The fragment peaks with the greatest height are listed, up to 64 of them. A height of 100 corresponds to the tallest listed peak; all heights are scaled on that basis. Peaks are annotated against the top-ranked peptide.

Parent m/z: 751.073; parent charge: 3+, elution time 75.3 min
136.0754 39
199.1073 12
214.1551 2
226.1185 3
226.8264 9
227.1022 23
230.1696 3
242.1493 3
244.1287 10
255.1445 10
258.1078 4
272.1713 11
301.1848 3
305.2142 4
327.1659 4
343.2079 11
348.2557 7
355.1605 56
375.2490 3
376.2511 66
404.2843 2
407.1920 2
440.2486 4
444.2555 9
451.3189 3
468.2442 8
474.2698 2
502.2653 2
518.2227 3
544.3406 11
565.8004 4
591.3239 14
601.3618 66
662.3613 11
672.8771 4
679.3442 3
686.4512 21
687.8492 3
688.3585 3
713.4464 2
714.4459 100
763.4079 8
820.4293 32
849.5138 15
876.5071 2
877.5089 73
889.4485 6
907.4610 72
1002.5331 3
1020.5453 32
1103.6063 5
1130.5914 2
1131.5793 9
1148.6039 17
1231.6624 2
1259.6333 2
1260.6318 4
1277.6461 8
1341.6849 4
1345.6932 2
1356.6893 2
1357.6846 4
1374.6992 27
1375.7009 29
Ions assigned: {"y2 +PR": 272.17, "y3 +A": 343.21, "y4 +T": 444.26, "y5 +F": 591.32, "y6 +A": 662.36, "y7 +T": 763.41, "y8 +G": 820.43, "y9 +S": 907.46, "y10 +L": 1020.55, "y11 +Q": 1148.60, "y12 +E": 1277.65, "y13 +P": 1374.70, "y13^2": 687.85, "b1 +[TMTpro]-A": 376.25, "b3 +PA": 544.34, "b4 +G": 601.36, "b5 +L": 714.45, "b6 +Y": 877.51, "b8 +PE": 1103.61, "b9 +Q": 1231.66, "y2-NH3": 255.14, "y9-H2O": 889.45, "y10-H2O": 1002.53, "y10-NH3^2": 502.27, "y11-H2O": 1130.59, "y11-NH3": 1131.58, "y11-H2O^2": 565.80, "y12-H2O": 1259.63, "y13-H2O": 1356.69, "y13-NH3": 1357.68, "y13-NH3^2": 679.34, "a1": 348.26, "a5": 686.45, "a6": 849.51, "internal PE-CO": 199.11, "internal QL-CO": 214.16, "internal PAG": 226.12, "internal PE": 227.10, "internal QL": 242.15, "internal EQ": 258.11, "internal PEQ": 355.16, "internal PEQL": 468.24, "internal YPEQ": 518.22, "imm(Y)": 136.08, "cleaved tag": 305.21, "y13 isotope": 1375.70}
Top hit: [TMTpro]-APAGLYPEQLSGTAFTAPR
Posterior probability: 99%
Also possible: none close
PTMs: a TMTpro tag on the N-terminus
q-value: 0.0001
Protein match: Homogentisate 1,2-dioxygenase (hmgA, Q6MIH3)
Position in protein: 44-62
Order not fixed by the main ion series: P2-A3, P18-R19

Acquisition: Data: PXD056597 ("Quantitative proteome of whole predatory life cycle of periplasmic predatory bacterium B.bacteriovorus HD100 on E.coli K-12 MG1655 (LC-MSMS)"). Sample origin: Bdellovibrio bacteriovorus HD100. Experimental condition: strain: HD100 and K-12 MG1655; material: cell pellet; genotype: wild type; medium: Ca/HEPES buffer. Protease: trypsin. Which instrument? Orbitrap Fusion Lumos.